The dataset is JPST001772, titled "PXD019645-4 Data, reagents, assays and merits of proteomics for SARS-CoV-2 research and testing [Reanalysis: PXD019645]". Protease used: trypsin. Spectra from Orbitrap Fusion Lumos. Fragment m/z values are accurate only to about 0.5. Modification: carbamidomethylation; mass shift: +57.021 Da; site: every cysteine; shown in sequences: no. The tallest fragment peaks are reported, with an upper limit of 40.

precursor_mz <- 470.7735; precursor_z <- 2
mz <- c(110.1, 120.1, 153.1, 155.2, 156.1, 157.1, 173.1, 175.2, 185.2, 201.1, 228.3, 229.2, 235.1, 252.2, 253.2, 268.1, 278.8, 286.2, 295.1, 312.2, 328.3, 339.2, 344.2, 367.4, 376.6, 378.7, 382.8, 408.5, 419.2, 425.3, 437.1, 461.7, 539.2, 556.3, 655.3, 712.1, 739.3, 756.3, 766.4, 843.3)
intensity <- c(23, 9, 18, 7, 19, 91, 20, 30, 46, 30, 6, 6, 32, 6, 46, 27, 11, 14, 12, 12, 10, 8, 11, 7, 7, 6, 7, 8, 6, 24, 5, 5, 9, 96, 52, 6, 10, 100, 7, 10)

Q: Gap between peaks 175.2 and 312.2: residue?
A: gap=137.0; residue=histidine (H); residue mass=137.1

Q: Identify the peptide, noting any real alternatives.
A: ALTVMLHR
Conf.: 99%

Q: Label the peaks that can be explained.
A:
  110.1 imm. H
  157.1 a2
  175.2 y1
  185.2 b2
  268.1 b3-18
  278.8 y4(2+)
  286.2 b3
  295.1 y2-17
  312.2 y2
  328.3 y5(2+)
  367.4 b4-18
  378.7 y6(2+)
  425.3 y3
  461.7 p-18(2+)
  539.2 y4-17
  556.3 y4
  655.3 y5
  756.3 y6
  766.4 b7

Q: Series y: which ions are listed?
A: y1, y2, y3, y4, y5 and y6.

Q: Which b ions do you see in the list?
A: b2, b3 and b7.